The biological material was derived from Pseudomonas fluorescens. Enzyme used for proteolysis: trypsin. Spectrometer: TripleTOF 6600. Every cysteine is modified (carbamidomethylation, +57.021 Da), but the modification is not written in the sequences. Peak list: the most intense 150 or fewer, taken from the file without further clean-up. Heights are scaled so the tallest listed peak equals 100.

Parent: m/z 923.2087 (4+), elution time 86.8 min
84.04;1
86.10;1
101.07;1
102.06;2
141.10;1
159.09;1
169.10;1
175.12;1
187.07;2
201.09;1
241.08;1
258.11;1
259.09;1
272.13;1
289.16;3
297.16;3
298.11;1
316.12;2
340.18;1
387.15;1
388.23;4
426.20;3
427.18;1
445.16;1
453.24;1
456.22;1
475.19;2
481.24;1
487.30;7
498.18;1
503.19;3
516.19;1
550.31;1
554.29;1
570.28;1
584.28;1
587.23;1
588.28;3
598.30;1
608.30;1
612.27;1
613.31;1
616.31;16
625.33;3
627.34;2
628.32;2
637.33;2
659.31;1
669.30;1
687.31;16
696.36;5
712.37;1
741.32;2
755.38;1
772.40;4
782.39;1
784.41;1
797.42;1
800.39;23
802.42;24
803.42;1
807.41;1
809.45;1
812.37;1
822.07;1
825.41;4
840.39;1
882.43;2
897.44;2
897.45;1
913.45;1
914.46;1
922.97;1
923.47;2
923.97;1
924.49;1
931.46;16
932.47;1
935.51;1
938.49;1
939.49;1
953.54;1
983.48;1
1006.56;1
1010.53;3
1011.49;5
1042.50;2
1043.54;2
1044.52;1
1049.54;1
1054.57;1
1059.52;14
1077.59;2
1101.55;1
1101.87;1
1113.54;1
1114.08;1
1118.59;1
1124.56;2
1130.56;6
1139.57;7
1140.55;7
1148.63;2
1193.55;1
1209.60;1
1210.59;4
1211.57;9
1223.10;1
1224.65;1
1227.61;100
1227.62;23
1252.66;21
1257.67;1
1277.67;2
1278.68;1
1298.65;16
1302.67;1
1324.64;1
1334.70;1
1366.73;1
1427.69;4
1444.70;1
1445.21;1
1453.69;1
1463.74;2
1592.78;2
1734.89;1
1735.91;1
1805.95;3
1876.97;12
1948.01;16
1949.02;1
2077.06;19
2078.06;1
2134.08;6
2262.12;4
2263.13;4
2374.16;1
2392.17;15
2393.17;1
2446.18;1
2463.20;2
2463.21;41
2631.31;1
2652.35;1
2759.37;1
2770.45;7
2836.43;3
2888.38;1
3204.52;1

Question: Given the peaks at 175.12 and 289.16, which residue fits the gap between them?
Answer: The gap amounts to 114.04; the matching residue is asparagine (N) at residue mass 114.04.

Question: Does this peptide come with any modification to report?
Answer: No, nothing to report.

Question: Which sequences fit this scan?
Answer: YSDHIALPIELPKEQAAAEGEEAPAQEWEVVNR [confident, 99%]

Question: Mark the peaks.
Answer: 175.12: y1 | 289.16: y2 | 388.23: y3 | 487.30: y4 | 802.42: y6 | 931.46: y7 | 1059.52: y8 | 1130.56: y9 | 1227.61: y10 | 1298.65: y11 | 1427.69: y12 | 1042.50: y19++ | 503.19: b4 | 687.31: b6 | 800.39: b7 | 897.44: b8 | 1010.53: b9 | 1139.57: b10 | 570.28: b10++ | 1252.66: b11 | 1734.89: b15 | 1805.95: b16 | 1876.97: b17 | 1948.01: b18 | 2077.06: b19 | 2134.08: b20 | 2392.17: b22 | 2463.21: b23 | 2631.31: b25 | 2759.37: b26 | 2888.38: b27 | 1444.70: b27++ | 1101.55: b30+++ | 272.13: y2-NH3 | 784.41: y6-H2O | 913.45: y7-H2O | 1113.54: y9-NH3 | 1209.60: y10-H2O | 1210.59: y10-NH3 | 669.30: b6-H2O | 782.39: b7-H2O | 2374.16: b22-H2O | 2446.18: b23-NH3 | 1223.10: b23-H2O++ | 475.19: a4 | 659.31: a6 | 772.40: a7 | 141.10: internal-AP-CO | 169.10: internal-AP | 187.07: internal-EG | 201.09: internal-AE | 241.08: internal-EE-H2O | 258.11: internal-EQ | 259.09: internal-EE | 297.16: internal-PAQ | 387.15: internal-AEGE | 426.20: internal-PAQE | 445.16: internal-EGEE | 554.29: internal-PKEQA | 612.27: internal-PAQEW | 625.33: internal-PKEQAA | 741.32: internal-PAQEWE | 84.04: Imm-E-H2O | 86.10: Imm-L/I | 101.07: Imm-Q | 102.06: Imm-E | 803.42: y6 13C | 914.46: y7-H2O 13C | 932.47: y7 13C | 1445.21: b27++ 13C | 1735.91: b15 13C | 1949.02: b18 13C | 2078.06: b19 13C | 2393.17: b22 13C

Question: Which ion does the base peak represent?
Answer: mz=1227.61; ion=y10; description=the last 10 residues (PAQEWEVVNR), charge 1+

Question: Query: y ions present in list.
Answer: y1, y2, y3, y4, y6, y7, y8, y9, y10, y11, y12 and y19.

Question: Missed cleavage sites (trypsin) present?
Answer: Yes, 1: after K13.